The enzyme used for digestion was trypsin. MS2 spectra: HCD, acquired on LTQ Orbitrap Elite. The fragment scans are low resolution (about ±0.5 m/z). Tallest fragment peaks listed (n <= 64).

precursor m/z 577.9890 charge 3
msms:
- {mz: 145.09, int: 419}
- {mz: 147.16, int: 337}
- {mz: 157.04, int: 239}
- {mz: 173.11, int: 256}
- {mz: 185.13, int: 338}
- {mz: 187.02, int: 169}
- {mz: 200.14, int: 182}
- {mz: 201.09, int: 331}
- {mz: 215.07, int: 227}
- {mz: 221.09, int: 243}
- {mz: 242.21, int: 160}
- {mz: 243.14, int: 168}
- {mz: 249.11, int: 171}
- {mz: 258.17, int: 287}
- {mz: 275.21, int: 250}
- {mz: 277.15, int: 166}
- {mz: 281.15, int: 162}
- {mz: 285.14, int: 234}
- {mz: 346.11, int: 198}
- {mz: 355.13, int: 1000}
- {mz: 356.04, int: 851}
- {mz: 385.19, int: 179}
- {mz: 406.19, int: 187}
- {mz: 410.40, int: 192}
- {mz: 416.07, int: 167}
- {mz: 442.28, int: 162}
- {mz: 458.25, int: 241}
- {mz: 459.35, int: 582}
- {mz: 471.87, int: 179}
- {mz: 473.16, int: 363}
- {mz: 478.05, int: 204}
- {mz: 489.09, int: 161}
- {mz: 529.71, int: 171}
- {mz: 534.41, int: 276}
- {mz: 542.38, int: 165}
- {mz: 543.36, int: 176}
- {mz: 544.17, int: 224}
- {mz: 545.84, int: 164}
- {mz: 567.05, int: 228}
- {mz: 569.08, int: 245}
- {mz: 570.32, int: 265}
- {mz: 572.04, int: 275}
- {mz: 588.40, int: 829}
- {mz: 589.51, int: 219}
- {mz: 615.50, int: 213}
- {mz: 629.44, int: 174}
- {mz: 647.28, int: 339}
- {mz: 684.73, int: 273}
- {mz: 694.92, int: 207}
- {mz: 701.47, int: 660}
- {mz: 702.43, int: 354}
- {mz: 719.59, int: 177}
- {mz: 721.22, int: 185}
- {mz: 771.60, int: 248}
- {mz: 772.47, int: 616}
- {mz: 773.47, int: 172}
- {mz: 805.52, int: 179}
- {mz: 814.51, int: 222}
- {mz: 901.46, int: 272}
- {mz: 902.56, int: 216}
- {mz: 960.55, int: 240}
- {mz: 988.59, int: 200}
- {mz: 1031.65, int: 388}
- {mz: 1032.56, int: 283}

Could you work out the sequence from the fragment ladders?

The precursor at m/z 577.9890 with charge 3+ has a neutral mass of 1730.945 Da.

Starting from water plus a proton (19.018), the y series reads from the C-terminus:
y1 147.16: +128.14 = K/Q
y2 275.21: +128.05 = K/Q
y3 346.11: +70.90 = A
y4 459.35: +113.24 = L/I
y5 588.40: +129.05 = E
y6 701.47: +113.07 = L/I
y7 772.47: +71.00 = A
y8 901.46: +128.99 = E
y9 988.59: +87.13 = S
From the final y ion to the whole peptide (MH+): 743.36 = a gap (residues unknown)

We read the b series from the N-terminus, starting from a proton (1.007):
b2 242.21: +241.20 = a gap that fits K/Q + L/I (order open)
b? 647.28: +405.07 = a gap (residues unknown)
b? 960.55: +313.27 = a gap (residues unknown)
b? 1031.65: +71.10 = A

b 647.28 plus y 988.59 differs from the neutral mass plus two protons by 97.09 = P

That gives [241.20][405.07]PSEALELA(K/Q)(K/Q); these steps do not settle the rest. Any L could be I.

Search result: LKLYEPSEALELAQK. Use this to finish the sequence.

241.20 Da is LK, whose residues add up to 241.179.
405.07 Da is LYE, whose residues add up to 405.190.
Calculated mass 1730.945 Da; observed 1730.945 Da.

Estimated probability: 0.99
What each peak is: 588.40 = y5+, 701.47 = y6+, 772.47 = y7+, 459.35 = y4+, 1031.65 = b9+, 702.43 = y6+ 13C, 647.28 = b5+, 147.16 = y1+, 258.17 = y2-NH3+, 1032.56 = b9+ 13C, 572.04 = parent-H2O+++, 901.46 = y8+, 570.32 = y5-H2O+, 275.21 = y2+, 960.55 = b8+, 589.51 = y5+ 13C, 988.59 = y9+, 346.11 = y3+, 471.87 = b8-H2O++, 543.36 = y10++, 629.44 = b5-H2O+, 773.47 = y7+ 13C, 442.28 = y4-NH3+ or y8-H2O++, 242.21 = b2+